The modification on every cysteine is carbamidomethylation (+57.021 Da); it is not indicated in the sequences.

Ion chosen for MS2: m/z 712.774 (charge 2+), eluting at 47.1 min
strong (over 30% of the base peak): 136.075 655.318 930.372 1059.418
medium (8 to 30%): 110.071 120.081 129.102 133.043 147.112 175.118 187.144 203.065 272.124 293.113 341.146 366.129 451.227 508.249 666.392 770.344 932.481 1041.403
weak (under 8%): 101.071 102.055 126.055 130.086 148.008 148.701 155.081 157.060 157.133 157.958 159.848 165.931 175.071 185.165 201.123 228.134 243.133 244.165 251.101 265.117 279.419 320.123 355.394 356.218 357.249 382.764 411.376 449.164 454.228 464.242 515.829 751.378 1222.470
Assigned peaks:
175.118 y1 +R
451.227 y3 +FE
508.249 y4 +G
655.318 y5 +F
770.344 y6 +D
930.372 y7 +C
1059.418 y8 +E
1222.470 y9 +Y
203.065 b2 +SD
366.129 b3 +Y
1041.403 y8-18
175.071 a2
265.117 internal YE-28
293.113 internal YE
320.123 internal DFG
102.055 immonium E
120.081 immonium F
133.043 immonium C(cam)
136.075 immonium Y
Rank 1: SDYECDFGFER
How sure: 99%
Also possible: nothing close
Molecular formula: C61H81N15O23S; Share of listed intensity explained: 62%; Backbone bonds with an ion: 8 of 10; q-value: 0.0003; From protein: Uncharacterized protein LOC116293578 (LOC116293578, A0A6P8HWC7); Measured neutral mass: 1423.533 Da; Residues the ladder does not order: S1-D2, F9-E10

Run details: The biological source of the sample is Actinia fragacea. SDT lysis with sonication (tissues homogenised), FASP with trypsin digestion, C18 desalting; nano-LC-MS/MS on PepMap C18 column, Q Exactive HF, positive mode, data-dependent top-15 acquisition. Experimental condition: extract: SDT buffer protein extract, trypsin digest. Peptides were generated by digestion with trypsin. Acquisition was done on Q Exactive HF.